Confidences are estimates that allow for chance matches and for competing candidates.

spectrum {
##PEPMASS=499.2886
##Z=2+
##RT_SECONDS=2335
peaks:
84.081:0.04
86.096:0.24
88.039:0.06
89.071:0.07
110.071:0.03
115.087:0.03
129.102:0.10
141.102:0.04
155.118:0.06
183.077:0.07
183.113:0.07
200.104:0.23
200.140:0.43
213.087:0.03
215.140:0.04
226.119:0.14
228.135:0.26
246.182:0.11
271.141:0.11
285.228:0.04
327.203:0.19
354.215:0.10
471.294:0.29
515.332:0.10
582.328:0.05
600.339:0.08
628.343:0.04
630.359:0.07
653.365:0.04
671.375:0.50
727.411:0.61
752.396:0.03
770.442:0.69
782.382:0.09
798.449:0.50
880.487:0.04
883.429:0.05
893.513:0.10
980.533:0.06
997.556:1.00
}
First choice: NLVAEPQKV (almost certain, 99%)
Mods: none | Molecular formula: C44H76N12O14 | Mass error: +2.3 ppm | Share of listed intensity explained: 47% | Backbone bonds with an ion: 6 of 8 | From protein: Condensin complex subunit 2 (NCAPH, Q15003) | Position in protein: 620-628 | Protein's organism: Homo sapiens | Measured neutral mass: 996.563 Da | Residues whose order the peaks leave open: N1-L2, P6-Q7
Annotation: y7 770.442; y6 671.375; a2 200.140; y4 471.294; b2 228.135; L/I immonium 86.096; b3 327.203; internal PQ 226.119; y2 246.182; internal PQK 354.215; y5 600.339; y5-18 582.328; K-17 immonium 84.081; y6-18 653.365; b8 880.487; b7 752.396
Further peaks fit a co-eluting peptide: AQAPDLQRV (2+), giving b2 200.104; b3 271.141; y4 515.332; y5 630.359; y6 727.411; y7 798.449

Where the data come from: The sample is from Homo sapiens. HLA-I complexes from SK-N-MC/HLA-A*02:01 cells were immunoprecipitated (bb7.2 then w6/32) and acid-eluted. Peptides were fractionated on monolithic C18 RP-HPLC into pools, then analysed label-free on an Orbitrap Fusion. Experimental condition: run type: fraction series; strain: SK-N-MC expressing HLA-A*02:01; material: cells; health: Ewing sarcoma; treatment: untreated; extract: HLA class I peptides (bb7.2 immunoprecipitation); fraction: 3. Measurement was carried out with no protease digestion. Note that the instrument was Orbitrap Fusion.